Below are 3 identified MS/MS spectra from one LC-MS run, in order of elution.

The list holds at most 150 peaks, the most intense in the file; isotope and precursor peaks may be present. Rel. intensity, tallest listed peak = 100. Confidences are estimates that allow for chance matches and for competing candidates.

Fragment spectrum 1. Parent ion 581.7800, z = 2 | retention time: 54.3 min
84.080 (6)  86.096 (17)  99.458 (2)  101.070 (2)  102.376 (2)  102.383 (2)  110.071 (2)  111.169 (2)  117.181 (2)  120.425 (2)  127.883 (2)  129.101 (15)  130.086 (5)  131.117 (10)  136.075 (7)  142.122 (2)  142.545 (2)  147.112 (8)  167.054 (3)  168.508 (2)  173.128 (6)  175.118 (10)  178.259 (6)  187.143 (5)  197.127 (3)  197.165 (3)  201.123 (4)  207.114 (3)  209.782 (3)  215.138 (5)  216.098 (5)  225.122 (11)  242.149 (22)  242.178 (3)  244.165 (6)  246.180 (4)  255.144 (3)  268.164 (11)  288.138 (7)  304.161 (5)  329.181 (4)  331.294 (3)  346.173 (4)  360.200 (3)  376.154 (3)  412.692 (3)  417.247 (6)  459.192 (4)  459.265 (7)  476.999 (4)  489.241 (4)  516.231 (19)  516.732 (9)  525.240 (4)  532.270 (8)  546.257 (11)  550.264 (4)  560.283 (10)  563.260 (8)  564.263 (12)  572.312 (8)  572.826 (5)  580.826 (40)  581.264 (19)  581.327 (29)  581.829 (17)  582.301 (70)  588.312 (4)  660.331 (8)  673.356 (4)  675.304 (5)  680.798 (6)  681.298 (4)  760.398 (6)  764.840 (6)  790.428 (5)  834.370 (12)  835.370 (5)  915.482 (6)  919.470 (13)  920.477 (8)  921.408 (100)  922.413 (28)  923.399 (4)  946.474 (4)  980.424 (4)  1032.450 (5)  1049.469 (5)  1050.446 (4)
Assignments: [(175.118, "y1"), (304.161, "y2"), (417.247, "y3"), (532.270, "y4"), (660.331, "y5"), (834.370, "y6"), (921.408, "y7"), (1049.469, "y8"), (525.240, "y8^2"), (242.149, "b2"), (329.181, "b3"), (1032.450, "y8-17"), (516.231, "y8-18^2"), (225.122, "b2-17"), (216.098, "int QS"), (86.096, "immonium L/I"), (101.070, "immonium Q"), (516.732, "y8-18^2 M+1"), (835.370, "y6 M+1"), (922.413, "y7 M+1")]
Sequences that fit: {"IQSC[+71.0371]QDLER": 0.90}

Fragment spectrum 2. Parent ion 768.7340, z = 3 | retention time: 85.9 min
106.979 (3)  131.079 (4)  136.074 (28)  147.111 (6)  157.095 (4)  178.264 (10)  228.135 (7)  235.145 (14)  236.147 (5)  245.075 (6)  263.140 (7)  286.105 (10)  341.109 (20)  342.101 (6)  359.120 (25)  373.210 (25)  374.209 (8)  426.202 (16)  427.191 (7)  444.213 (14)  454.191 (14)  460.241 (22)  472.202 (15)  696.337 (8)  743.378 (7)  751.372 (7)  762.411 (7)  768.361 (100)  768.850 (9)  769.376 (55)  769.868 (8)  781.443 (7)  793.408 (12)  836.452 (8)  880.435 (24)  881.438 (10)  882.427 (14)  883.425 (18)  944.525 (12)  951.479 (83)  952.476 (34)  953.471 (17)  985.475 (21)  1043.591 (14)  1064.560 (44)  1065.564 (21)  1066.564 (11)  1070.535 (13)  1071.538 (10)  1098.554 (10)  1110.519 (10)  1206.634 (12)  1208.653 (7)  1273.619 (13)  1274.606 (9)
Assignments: [(147.111, "y1"), (781.443, "y6"), (944.525, "y7"), (1043.591, "y8"), (1206.634, "y9"), (985.475, "b9"), (1098.554, "b10"), (951.479, "y16-18^2"), (1070.535, "b18-18^2"), (426.202, "int YVY"), (136.074, "immonium Y")]
Sequences that fit: {"LRDEVSGNNLYVYYIETKK": 0.90}
Precursor mass error: +0.2 ppm | Explained intensity: 24% | Order not shown by the fragments: L1-N9, Y14-K18
Likely co-fragmented peptide: EDNLIASGYLSPEK, 2+, precursor 768.38. Ions: b2 245.075, b3 359.120, y3 373.210, y4 460.241, b4 472.202, y7 793.408, y10 1064.560

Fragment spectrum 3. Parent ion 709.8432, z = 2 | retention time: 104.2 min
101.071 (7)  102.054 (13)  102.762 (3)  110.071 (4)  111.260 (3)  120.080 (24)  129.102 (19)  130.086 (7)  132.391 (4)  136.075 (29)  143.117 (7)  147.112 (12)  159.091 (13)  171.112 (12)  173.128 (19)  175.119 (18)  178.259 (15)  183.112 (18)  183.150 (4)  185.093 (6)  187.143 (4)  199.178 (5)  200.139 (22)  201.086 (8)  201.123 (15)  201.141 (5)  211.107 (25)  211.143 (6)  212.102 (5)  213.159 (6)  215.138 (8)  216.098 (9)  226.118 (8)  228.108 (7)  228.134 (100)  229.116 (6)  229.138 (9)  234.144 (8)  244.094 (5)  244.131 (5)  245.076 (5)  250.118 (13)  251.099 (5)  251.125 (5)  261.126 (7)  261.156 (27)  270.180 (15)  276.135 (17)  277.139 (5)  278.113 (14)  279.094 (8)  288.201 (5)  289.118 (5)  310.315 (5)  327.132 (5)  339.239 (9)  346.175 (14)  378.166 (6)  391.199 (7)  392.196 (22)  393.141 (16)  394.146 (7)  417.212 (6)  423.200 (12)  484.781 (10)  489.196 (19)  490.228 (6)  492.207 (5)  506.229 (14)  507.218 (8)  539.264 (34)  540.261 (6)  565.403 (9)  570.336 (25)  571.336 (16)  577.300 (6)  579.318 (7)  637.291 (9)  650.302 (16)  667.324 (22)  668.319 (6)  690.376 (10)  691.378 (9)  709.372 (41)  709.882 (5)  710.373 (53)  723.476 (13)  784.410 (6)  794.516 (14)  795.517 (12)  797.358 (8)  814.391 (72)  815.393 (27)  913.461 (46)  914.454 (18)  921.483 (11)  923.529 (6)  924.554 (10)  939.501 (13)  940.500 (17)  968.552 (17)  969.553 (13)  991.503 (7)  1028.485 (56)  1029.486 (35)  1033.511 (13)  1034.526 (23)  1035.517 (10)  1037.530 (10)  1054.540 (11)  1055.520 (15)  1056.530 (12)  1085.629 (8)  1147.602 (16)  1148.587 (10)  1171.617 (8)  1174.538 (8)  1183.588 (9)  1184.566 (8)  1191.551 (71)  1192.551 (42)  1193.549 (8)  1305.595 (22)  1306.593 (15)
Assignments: [(147.112, "y1"), (261.156, "y2"), (392.196, "y3"), (539.264, "y4"), (667.324, "y5"), (814.391, "y6"), (913.461, "y7"), (1028.485, "y8"), (1191.551, "y9"), (1305.595, "y10"), (228.134, "b2"), (391.199, "b3"), (506.229, "b4"), (129.102, "y1-18"), (130.086, "y1-17"), (244.131, "y2-17"), (650.302, "y5-17"), (211.107, "b2-17"), (489.196, "b4-17"), (200.139, "a2"), (250.118, "int NY-28"), (276.135, "int FQ"), (278.113, "int NY"), (378.166, "int YDV"), (393.141, "int NYD"), (423.200, "int FQF"), (490.228, "int DVFQ"), (492.207, "int NYDV"), (101.071, "immonium Q"), (120.080, "immonium F"), (136.075, "immonium Y"), (201.141, "a2 M+1"), (229.138, "b2 M+1"), (277.139, "int FQ M+1"), (394.146, "int NYD M+1"), (815.393, "y6 M+1"), (1029.486, "y8 M+1"), (1192.551, "y9 M+1"), (1193.549, "y9 M+2"), (1306.593, "y10 M+1")]
Sequences that fit: {"INYDVFQFMNK": 0.99}
Precursor mass error: +1.3 ppm | Explained intensity: 51% | Order not shown by the fragments: none

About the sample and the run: Sample details: organism: Saccharomyces cerevisiae. enzyme=trypsin. The technique used to fragment the peptides was HCD.